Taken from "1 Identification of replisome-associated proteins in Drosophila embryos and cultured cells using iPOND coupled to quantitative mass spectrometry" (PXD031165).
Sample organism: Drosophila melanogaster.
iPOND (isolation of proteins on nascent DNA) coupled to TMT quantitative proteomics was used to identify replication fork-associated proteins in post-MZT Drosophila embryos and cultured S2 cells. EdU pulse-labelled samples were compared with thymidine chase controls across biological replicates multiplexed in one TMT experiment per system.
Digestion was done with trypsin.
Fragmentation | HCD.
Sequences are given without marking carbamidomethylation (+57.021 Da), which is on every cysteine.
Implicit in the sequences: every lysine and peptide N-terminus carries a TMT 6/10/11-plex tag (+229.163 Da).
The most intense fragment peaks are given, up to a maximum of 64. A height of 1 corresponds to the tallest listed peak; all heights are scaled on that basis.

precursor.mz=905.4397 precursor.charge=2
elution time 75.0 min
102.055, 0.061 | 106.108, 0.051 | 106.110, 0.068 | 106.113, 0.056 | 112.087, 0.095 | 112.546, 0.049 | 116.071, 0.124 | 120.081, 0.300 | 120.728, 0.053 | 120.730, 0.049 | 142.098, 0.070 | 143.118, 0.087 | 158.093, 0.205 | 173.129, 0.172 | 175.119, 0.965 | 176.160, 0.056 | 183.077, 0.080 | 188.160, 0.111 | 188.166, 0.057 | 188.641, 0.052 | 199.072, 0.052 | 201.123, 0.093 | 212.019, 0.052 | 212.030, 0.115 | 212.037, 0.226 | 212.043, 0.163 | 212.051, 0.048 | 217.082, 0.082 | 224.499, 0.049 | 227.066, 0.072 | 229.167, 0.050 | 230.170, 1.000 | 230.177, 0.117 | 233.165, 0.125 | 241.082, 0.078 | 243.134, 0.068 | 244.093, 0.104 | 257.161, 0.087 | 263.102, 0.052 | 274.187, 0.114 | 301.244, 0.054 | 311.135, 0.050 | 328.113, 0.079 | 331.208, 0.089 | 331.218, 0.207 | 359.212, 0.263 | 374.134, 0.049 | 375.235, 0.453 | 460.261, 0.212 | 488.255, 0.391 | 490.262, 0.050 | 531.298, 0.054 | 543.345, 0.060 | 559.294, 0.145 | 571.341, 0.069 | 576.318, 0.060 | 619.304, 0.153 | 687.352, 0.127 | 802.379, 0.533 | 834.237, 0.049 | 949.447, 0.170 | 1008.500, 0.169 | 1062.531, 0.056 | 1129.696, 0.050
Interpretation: EEAQDFLEEDTVR [confident, 99%]
Mods: only the fixed ones
Molecular formula: C74[13C]4H121N18[15N]O30
Explained intensity: 71%
Bonds covered: 12 of 12
Precursor neutral mass: 1808.865 Da
Order not fixed by the main ion series: none
Interpreted peaks: Imm-E (102.055), Imm-R-NH3 (112.087), Imm-F (120.081), y1-NH3 (158.093), internal-TV-CO (173.129), y1 (175.119), internal-DT-H2O (199.072), internal-TV (201.123), internal-DT (217.082), tag ion (230.170), internal-LE (243.134), internal-QD (244.093), y2-NH3 (257.161), internal-DF (263.102), y2 (274.187), a1 (331.218), b1 (359.212), y3 (375.235), a2 (460.261), b2 (488.255), y4 (490.262), a3 (531.298), b3 (559.294), y5 (619.304), b4 (687.352), b5 (802.379), b6 (949.447), y8 (1008.500), b7 (1062.531)